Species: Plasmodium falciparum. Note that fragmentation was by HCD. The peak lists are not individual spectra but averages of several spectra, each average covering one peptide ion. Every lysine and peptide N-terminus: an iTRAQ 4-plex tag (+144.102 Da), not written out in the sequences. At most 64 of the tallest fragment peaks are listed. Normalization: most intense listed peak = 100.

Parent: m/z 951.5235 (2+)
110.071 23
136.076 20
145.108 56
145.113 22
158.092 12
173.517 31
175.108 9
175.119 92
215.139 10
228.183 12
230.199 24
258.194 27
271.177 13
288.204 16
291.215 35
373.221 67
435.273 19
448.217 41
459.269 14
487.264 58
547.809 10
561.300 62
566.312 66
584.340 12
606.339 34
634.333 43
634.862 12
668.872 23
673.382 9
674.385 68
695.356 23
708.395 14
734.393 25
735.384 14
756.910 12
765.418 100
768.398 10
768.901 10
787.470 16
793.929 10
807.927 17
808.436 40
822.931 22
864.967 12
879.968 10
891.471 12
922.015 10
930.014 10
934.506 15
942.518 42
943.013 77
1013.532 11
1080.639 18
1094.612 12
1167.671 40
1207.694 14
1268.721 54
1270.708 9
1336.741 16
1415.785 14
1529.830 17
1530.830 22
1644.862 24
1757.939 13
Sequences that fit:
1) IDNFTSKLEMFLR - 99%
Elemental formula: C81[13C]6H140N20[15N]2O23S
Theoretical neutral mass: 1901.0324 Da
Intensity explained: 71%
Backbone bonds with an ion: 12 of 12
Assignments: whole tag at 145.108, y1-17 at 158.092, y1 at 175.119, a1 at 230.199, b1 at 258.194, y2-17 at 271.177, y2 at 288.204, b2 at 373.221, y3 at 435.273, a3 at 459.269, b3 at 487.264, b7(2+) at 547.809, y4 at 566.312, y8(2+) at 584.340, a4 at 606.339, b4 at 634.333, y9(2+) at 634.862, b9(2+) at 668.872, y5 at 695.356, y10(2+) at 708.395, b10(2+) at 734.393, b5 at 735.384, y11-17(2+) at 756.910, y11(2+) at 765.418, b11(2+) at 807.927, y6 at 808.436, y12(2+) at 822.931, p-18(2+) at 942.518, p-17(2+) at 943.013, y7 at 1080.639, b7 at 1094.612, y8 at 1167.671, b8 at 1207.694, y9 at 1268.721, b9 at 1336.741, y10 at 1415.785, y11 at 1529.830, y11+i at 1530.830, y12 at 1644.862